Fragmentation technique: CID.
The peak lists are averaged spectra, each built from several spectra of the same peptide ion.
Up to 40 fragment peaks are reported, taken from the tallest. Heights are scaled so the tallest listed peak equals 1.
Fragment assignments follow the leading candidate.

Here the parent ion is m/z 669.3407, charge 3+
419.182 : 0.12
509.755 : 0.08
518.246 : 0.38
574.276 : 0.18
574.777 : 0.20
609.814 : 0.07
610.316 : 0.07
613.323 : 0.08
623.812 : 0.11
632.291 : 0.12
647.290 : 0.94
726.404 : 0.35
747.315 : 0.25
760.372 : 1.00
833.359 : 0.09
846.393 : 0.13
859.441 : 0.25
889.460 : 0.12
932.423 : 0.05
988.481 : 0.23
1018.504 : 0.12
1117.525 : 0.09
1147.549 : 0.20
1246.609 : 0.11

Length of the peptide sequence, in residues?
Peptide length = 17 residues.

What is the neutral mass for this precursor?
2005.000 Da [(m/z − 1.00728) × 3].

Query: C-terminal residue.
R = arginine.

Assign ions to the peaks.
419.182 y3 +DER, 518.246 y4 +V, 647.290 y5 +E, 760.372 y6 +I, 859.441 y7 +V, 988.481 y8 +E, 1117.525 y9 +E, 846.393 y14++, 613.323 b6, 726.404 b7 +L, 889.460 b8 +Y, 1018.504 b9 +E, 509.755 b9++, 1147.549 b10 +E, 574.276 b10++, 1246.609 b11 +V, 623.812 b11++, 574.777 b10++ iso1

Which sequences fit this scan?
VSKPSNLYEEVIEVDER [99%]

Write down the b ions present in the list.
b6, b7, b8, b9, b10 and b11.

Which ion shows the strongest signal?
Ion: y6. m/z: 760.372. Corresponds to the last 6 residues (IEVDER), charge 1+.

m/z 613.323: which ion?
m/z 613.323 is labelled b6, which refers to the first 6 residues (VSKPSN), charge 1+.